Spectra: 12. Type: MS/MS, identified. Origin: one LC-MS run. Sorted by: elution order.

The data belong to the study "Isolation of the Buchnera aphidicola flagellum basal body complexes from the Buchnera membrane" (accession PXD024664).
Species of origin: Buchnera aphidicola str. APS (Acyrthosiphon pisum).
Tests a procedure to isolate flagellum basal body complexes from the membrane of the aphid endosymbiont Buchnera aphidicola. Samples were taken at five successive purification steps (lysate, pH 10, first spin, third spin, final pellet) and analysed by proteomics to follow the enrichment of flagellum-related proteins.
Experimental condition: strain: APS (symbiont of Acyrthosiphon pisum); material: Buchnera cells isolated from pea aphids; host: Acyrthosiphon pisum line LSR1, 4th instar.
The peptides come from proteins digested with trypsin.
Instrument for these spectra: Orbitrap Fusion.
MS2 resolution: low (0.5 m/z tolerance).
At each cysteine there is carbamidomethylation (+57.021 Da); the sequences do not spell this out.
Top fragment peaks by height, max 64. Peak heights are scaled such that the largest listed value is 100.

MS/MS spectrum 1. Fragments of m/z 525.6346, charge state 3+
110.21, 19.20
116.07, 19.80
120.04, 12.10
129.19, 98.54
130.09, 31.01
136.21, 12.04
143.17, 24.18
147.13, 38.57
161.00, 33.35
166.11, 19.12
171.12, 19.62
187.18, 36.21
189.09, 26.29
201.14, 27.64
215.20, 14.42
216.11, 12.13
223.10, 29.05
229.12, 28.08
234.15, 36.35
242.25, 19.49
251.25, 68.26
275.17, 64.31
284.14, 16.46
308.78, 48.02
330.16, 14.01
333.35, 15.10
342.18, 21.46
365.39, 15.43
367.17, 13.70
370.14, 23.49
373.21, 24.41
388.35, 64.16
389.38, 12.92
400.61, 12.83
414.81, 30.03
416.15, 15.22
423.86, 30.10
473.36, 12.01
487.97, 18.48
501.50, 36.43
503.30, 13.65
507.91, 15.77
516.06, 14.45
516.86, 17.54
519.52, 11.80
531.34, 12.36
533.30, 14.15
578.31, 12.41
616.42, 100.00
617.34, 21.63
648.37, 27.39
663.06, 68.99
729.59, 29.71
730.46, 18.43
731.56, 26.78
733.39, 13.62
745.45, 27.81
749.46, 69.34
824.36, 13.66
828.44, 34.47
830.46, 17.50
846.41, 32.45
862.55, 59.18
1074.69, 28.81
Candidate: LHHIDETIDLLKK
Estimated confidence: high
Calculated monoisotopic mass: 1573.8828 Da; Share of listed intensity explained: 52%; Source protein: Large ribosomal subunit protein uL1 (rplA, P57149)
Ions assigned: 110.21 [Imm-H] | 129.19 [y1-H2O] | 147.13 [y1] | 251.25 [b2] | 275.17 [y2] | 308.78 [b5 2+ or y5 2+] | 365.39 [y6 2+] | 373.21 [b6 2+] | 388.35 [y3] | 389.38 [y3 13C] | 414.81 [b7-H2O 2+] | 416.15 [y7 2+] | 423.86 [b7 2+] | 473.36 [a4] | 501.50 [y4] | 616.42 [b5 or y5] | 663.06 [y11 2+] | 729.59 [y6] | 730.46 [y6 13C] | 731.56 [y12 2+] | 745.45 [b6] | 828.44 [b7-H2O] | 846.41 [b7] | 1074.69 [y9 or b9]

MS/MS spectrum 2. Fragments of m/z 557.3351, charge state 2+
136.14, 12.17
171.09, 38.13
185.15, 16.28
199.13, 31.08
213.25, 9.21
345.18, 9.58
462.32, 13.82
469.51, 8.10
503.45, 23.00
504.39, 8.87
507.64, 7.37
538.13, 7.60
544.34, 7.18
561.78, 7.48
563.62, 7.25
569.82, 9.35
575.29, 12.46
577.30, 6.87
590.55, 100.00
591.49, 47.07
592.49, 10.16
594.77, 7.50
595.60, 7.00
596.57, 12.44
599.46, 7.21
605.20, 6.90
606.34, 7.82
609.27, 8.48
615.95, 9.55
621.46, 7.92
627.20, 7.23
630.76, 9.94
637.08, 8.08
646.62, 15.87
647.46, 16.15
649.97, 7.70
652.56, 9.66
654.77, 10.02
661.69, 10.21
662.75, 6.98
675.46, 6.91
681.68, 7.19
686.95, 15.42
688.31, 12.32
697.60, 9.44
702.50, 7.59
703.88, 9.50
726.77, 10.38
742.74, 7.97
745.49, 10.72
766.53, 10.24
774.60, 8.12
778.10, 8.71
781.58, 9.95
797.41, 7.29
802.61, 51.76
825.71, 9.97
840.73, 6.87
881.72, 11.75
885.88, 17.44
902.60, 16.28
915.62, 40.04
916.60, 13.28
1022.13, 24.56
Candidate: VVIGGILSNNK
Estimated confidence: high
Calculated monoisotopic mass: 1112.6554 Da; Share of listed intensity explained: 26%; Source protein: Pyruvate kinase (pykA, P57404)
Ions assigned: 171.09 [a2] | 199.13 [b2] | 462.32 [y4] | 575.29 [y5] | 652.56 [b7] | 688.31 [y6] | 745.49 [y7] | 802.61 [y8] | 915.62 [y9] | 916.60 [y9 13C]

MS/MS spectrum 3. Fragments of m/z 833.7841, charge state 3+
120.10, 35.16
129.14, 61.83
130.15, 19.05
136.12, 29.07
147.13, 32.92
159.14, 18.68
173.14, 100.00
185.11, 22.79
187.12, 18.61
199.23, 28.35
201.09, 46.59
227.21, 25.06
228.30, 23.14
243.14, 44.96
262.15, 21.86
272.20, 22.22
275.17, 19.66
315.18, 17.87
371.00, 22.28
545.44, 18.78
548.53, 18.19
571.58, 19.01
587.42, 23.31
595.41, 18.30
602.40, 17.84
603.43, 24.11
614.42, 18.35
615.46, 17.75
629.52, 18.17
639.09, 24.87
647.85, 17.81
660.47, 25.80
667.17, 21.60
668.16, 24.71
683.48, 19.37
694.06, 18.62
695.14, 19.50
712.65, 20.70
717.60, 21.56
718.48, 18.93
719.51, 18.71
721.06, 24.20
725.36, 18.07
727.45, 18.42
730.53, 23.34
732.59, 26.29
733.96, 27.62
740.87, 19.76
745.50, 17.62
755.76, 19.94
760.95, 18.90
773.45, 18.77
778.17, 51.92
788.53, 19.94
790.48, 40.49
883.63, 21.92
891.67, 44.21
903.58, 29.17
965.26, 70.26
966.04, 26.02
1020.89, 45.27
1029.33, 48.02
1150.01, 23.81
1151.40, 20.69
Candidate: SINQQFNLMLNTHIDKVEVKK
Estimated confidence: high
Calculated monoisotopic mass: 2498.3315 Da; Share of listed intensity explained: 39%; Source protein: Dihydrolipoyl dehydrogenase (lpdA, P57303)
Ions assigned: 120.10 [Imm-F] | 129.14 [y1-H2O] | 147.13 [y1] | 173.14 [a2] | 201.09 [b2] | 275.17 [y2] | 315.18 [b3] | 548.53 [y9 2+] | 595.41 [b10 2+] | 602.40 [y5] | 694.06 [b12-H2O 2+] | 712.65 [y12 2+] | 730.53 [y6] | 778.17 [y13 2+] | 891.67 [y15 2+] | 965.26 [y16 2+] | 1029.33 [y17 2+] | 1150.01 [y19 2+]

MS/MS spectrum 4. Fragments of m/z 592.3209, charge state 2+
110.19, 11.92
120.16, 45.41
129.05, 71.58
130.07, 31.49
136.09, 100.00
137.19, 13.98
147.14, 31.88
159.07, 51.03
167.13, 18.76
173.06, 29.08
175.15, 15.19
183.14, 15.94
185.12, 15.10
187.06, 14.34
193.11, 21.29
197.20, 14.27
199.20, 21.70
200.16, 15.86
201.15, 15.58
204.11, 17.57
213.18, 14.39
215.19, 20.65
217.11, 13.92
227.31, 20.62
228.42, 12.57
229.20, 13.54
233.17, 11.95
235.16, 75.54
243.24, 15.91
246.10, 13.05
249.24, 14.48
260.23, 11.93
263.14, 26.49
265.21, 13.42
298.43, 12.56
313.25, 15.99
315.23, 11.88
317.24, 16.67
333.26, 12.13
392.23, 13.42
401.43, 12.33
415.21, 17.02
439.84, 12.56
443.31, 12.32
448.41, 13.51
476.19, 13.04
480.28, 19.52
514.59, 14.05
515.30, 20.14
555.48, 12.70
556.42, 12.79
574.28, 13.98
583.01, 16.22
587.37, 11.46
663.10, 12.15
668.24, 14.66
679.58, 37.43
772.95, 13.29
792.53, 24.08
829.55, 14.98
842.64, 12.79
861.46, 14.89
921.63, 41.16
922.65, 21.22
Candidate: VYELAQYIGK
Estimated confidence: high
Calculated monoisotopic mass: 1182.6285 Da; Share of listed intensity explained: 37%; Source protein: Phosphoglucosamine mutase (glmM, P57461)
Ions assigned: 129.05 [y1-H2O] | 136.09 [Imm-Y] | 147.14 [y1] | 204.11 [y2] | 235.16 [a2] | 263.14 [b2] | 317.24 [y3] | 392.23 [b3] | 480.28 [y4] | 679.58 [y6] | 792.53 [y7] | 921.63 [y8] | 922.65 [y8 13C]

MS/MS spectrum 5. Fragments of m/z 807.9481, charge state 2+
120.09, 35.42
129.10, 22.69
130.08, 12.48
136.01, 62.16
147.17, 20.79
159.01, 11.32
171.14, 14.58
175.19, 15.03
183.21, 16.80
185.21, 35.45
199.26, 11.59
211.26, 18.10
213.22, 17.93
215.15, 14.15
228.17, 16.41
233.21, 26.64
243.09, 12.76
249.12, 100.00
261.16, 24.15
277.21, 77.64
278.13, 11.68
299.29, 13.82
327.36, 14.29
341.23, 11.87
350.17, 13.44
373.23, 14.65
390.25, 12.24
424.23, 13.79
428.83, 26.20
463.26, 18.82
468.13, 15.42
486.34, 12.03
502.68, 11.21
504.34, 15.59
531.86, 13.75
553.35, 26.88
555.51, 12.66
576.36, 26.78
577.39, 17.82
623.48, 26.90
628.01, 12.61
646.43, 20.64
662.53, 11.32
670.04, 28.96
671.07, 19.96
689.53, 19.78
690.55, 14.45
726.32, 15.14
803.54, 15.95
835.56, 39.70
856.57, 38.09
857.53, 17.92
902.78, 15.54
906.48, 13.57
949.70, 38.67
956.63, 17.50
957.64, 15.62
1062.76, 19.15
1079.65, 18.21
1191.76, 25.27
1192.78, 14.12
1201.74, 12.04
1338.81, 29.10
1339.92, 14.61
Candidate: YIFEINPDHILIK
Estimated confidence: high
Calculated monoisotopic mass: 1613.8817 Da; Share of listed intensity explained: 39%; Source protein: Chaperone protein HtpG (htpG, P57555)
Ions assigned: 120.09 [Imm-F] | 129.10 [y1-H2O] | 147.17 [y1] | 249.12 [a2] | 277.21 [b2] | 373.23 [y3] | 424.23 [b3] | 486.34 [y4] | 531.86 [y9 2+] | 553.35 [b4] | 623.48 [y5] | 835.56 [y7] | 949.70 [y8] | 1062.76 [y9] | 1191.76 [y10] | 1192.78 [y10 13C] | 1338.81 [y11] | 1339.92 [y11 13C]

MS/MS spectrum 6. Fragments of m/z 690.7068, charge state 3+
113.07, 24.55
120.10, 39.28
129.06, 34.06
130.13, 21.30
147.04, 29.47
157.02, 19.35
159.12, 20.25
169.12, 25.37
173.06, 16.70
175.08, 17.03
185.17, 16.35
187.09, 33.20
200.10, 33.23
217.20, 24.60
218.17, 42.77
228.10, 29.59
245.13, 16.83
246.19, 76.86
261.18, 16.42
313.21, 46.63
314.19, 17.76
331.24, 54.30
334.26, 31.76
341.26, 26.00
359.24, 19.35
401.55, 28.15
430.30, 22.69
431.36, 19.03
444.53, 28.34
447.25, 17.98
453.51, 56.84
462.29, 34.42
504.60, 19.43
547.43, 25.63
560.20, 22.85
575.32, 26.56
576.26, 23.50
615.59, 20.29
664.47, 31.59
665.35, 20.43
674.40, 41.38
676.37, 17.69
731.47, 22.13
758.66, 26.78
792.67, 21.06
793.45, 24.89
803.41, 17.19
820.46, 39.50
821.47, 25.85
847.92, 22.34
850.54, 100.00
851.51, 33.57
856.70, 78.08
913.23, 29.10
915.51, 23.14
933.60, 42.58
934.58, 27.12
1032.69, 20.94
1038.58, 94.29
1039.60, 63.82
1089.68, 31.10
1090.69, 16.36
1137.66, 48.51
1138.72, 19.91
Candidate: SGTLPVHQIVGMGESFVLAK
Estimated confidence: high
Calculated monoisotopic mass: 2069.0979 Da; Share of listed intensity explained: 64%; Source protein: Cysteine desulfurase IscS (iscS, P57657)
Ions assigned: 120.10 [Imm-F] | 129.06 [y1-H2O] | 147.04 [y1] | 200.10 [y2-H2O] | 218.17 [y2] | 228.10 [b3-H2O] | 246.19 [b3] | 313.21 [y3-H2O] | 331.24 [y3] | 341.26 [b4-H2O] | 359.24 [b4] | 430.30 [y4] | 664.47 [y6] | 674.40 [b7-H2O] | 758.66 [y14 2+] | 793.45 [y7] | 803.41 [b8-NH3] | 820.46 [b8] | 821.47 [b8 13C] | 850.54 [y8] | 851.51 [y8 13C] | 856.70 [y16 2+] | 913.23 [y17 2+] | 915.51 [b9-H2O] | 933.60 [b9] | 934.58 [b9 13C] | 1032.69 [b10] | 1038.58 [y10] | 1039.60 [y10 13C] | 1089.68 [b11] | 1090.69 [b11 13C] | 1137.66 [y11] | 1138.72 [y11 13C]

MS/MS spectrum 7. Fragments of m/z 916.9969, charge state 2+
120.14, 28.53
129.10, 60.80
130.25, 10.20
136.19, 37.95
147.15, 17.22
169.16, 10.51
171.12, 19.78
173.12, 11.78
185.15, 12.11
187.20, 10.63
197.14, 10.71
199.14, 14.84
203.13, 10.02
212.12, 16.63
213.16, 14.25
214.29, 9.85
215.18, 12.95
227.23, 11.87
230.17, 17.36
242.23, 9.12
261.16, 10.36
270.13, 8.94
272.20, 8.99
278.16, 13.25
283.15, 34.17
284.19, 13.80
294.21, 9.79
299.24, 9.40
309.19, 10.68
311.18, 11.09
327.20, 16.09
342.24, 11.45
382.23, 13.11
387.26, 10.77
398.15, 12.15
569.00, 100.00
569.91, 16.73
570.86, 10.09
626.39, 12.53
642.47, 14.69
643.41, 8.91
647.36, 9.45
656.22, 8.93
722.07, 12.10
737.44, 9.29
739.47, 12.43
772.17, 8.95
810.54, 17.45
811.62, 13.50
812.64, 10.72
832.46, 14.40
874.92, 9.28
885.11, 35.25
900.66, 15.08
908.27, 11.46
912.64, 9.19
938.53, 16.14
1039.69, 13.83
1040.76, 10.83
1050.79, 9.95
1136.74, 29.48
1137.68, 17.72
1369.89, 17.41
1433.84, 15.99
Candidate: LGTKPDELM[+15.9949]SILQLMK
Estimated confidence: fairly high
Calculated monoisotopic mass: 1831.9787 Da; Share of listed intensity explained: 19%; Source protein: Flagellar P-ring protein (flgI, P57426)
Ions assigned: 129.10 [y1-H2O] | 147.15 [y1] | 171.12 [b2] | 261.16 [y2-NH3] | 272.20 [b3] | 278.16 [y2] | 382.23 [b4-H2O] | 722.07 [b13 2+] | 832.46 [y7] | 908.27 [p-H2O 2+] | 1433.84 [y12]

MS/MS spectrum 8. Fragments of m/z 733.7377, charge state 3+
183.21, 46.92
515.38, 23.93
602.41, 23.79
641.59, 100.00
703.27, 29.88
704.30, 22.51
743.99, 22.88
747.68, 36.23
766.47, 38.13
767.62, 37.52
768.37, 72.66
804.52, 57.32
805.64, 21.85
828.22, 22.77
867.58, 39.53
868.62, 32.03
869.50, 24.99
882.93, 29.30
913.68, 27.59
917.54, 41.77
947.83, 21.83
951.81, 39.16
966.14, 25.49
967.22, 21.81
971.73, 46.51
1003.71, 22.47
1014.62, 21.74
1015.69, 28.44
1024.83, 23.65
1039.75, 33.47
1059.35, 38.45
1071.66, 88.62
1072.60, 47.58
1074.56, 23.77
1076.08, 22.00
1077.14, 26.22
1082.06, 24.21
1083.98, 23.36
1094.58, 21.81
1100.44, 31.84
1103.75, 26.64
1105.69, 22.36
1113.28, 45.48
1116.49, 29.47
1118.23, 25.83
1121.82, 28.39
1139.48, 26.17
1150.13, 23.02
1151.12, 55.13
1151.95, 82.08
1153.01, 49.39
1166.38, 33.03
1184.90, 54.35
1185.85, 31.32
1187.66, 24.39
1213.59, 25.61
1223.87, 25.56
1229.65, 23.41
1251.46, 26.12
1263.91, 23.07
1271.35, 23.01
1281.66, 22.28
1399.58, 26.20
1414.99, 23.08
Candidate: NLINSLVQGDEVITTSGLLGR
Estimated confidence: fairly high
Calculated monoisotopic mass: 2198.1907 Da; Share of listed intensity explained: 14%; Source protein: Sec translocon accessory complex subunit YajC (yajC, P57234)
Ions assigned: 515.38 [y5] | 602.41 [y6] | 641.59 [b12 2+] | 703.27 [y7] | 804.52 [y8] | 805.64 [y8 13C] | 917.54 [y9]

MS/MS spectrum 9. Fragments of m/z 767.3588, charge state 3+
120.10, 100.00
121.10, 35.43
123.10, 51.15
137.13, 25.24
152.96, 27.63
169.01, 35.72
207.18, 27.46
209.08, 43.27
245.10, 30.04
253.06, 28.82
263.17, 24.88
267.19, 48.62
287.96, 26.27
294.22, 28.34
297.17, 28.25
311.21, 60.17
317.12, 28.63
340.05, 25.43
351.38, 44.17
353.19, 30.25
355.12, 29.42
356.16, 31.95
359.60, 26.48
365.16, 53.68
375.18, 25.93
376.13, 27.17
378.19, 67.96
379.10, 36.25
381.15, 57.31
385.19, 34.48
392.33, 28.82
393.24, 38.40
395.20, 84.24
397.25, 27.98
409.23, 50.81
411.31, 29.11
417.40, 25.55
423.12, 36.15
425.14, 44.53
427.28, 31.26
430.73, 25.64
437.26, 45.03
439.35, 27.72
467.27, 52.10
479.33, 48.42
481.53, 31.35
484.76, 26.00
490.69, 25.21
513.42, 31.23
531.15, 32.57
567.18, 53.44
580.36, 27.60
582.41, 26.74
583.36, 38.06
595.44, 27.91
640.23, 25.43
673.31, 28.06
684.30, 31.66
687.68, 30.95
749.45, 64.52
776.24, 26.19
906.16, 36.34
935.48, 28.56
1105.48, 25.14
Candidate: FDDIEEAIAM[+15.9949]SAM[+15.9949]YVANHLK
Estimated confidence: fairly high
Calculated monoisotopic mass: 2299.0501 Da; Share of listed intensity explained: 17%; Source protein: Pyruvate kinase (pykA, P57404)
Ions assigned: 120.10 [Imm-F] | 263.17 [b2] | 375.18 [b6 2+] | 378.19 [b3] | 397.25 [y3] | 582.41 [y5] | 684.30 [y12 2+] | 749.45 [b6] | 776.24 [y14 2+]

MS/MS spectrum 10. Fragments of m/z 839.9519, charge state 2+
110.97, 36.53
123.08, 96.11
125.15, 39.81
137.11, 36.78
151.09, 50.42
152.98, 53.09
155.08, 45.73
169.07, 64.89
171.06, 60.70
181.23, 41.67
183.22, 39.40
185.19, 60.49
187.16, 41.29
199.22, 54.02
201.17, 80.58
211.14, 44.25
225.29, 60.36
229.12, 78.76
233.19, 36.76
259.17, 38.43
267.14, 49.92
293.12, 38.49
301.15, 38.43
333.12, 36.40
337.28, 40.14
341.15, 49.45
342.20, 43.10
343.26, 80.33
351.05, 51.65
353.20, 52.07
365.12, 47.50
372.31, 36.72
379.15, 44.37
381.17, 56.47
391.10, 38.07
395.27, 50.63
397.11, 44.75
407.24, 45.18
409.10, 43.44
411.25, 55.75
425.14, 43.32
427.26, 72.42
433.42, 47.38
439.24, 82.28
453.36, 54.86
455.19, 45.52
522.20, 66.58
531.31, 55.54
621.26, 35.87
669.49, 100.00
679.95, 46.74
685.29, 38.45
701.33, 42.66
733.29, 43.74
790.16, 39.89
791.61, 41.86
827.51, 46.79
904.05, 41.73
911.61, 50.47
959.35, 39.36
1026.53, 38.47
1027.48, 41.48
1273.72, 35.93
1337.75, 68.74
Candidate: DLLPTIDLIYDM[+15.9949]IK
Estimated confidence: high
Calculated monoisotopic mass: 1677.8899 Da; Share of listed intensity explained: 22%; Source protein: Adenylosuccinate synthetase (purA, P57629)
Ions assigned: 201.17 [a2] | 211.14 [b2-H2O] | 229.12 [b2] | 407.24 [y3] | 439.24 [b4] | 522.20 [y4] | 669.49 [y11 2+] | 685.29 [y5] | 911.61 [y7] | 1026.53 [y8] | 1337.75 [y11]

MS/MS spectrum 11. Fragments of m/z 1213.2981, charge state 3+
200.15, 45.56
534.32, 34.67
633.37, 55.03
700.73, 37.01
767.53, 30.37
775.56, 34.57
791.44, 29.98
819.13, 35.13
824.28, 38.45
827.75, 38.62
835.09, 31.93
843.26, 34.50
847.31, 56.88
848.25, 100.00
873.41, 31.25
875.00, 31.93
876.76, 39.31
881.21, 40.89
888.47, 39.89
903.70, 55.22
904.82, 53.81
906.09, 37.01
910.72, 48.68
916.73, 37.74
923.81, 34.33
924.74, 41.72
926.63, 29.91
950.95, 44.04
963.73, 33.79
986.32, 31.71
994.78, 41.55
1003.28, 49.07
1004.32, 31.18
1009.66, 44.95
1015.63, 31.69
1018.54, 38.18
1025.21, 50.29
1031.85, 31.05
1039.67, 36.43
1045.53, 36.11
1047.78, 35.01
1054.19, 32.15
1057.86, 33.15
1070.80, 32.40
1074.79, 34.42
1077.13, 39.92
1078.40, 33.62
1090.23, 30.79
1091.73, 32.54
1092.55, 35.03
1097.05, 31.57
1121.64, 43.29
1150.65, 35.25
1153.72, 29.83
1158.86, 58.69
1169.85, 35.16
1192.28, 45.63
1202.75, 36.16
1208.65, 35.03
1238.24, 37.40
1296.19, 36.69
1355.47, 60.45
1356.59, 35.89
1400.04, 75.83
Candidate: NLNTGQINAIM[+15.9949]HLISSSISDLPVENITIVDQSGK
Estimated confidence: fairly high
Calculated monoisotopic mass: 3636.8669 Da; Share of listed intensity explained: 17%; Source protein: Flagellar M-ring protein (fliF, P57175)
Ions assigned: 200.15 [a2] | 534.32 [y5] | 633.37 [y6] | 775.56 [b14 2+] | 819.13 [b15 2+] | 847.31 [y8] | 906.09 [b17 2+] | 926.63 [b9] | 1039.67 [b10] | 1045.53 [y20 2+] | 1074.79 [y10]

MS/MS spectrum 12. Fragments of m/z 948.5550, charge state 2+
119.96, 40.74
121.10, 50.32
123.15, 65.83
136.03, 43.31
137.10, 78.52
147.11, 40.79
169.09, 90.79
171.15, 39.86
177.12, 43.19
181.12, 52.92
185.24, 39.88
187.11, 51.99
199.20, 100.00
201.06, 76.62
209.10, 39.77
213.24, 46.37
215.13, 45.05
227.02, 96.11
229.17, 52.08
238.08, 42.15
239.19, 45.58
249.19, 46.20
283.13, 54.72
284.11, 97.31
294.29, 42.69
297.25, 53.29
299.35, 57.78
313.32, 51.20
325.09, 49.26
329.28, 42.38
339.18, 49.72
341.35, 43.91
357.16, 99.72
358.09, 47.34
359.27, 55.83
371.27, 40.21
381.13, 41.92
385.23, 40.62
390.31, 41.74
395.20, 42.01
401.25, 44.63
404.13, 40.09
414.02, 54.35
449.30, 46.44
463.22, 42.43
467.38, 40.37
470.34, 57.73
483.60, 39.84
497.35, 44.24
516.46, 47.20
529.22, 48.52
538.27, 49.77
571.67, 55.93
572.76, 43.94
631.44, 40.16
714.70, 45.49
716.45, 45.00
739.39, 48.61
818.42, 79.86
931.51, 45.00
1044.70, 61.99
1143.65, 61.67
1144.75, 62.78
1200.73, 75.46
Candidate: IIGIGEIGVLISDELNIK
Estimated confidence: fairly high
Calculated monoisotopic mass: 1895.0979 Da; Share of listed intensity explained: 19%; Source protein: 4-hydroxy-tetrahydrodipicolinate reductase (dapB, P57246)
Ions assigned: 147.11 [y1] | 199.20 [a2] | 227.02 [b2] | 284.11 [b3] | 818.42 [y7] | 931.51 [y8] | 1044.70 [y9] | 1143.65 [y10] | 1200.73 [y11]